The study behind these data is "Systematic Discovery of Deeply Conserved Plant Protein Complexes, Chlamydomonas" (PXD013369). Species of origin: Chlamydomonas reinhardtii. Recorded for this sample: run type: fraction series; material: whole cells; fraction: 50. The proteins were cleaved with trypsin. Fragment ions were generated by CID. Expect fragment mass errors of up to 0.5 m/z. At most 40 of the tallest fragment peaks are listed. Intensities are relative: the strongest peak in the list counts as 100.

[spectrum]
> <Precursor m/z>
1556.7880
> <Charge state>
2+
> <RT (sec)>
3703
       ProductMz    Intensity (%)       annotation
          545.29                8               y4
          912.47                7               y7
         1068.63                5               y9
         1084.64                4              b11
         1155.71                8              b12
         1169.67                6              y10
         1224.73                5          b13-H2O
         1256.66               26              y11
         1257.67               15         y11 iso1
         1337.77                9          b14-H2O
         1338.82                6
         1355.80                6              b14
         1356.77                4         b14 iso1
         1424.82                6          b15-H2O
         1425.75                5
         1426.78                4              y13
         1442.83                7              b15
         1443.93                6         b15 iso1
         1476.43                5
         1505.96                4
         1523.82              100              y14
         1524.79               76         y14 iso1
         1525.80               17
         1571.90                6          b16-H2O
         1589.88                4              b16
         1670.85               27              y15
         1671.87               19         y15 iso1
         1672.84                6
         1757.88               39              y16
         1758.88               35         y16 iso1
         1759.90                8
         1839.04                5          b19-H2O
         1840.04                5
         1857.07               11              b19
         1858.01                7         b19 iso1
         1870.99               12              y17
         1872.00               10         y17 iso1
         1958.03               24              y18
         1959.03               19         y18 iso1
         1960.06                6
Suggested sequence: SSVELAAQQGLASLSFPGISTGVFGYPWDK, probability 0.90
Elemental formula: C143H214N34O44; Precursor mass error: +2.0 ppm; Cleavages seen: 12 of 29; From protein: Macro domain-containing protein (CHLRE_07g336850v5, A0A2K3DK97); Precursor neutral mass: 3111.561 Da; Order not shown by the fragments: S1-L11, G18-I19, G22-V23, F24-Y26, P27-K30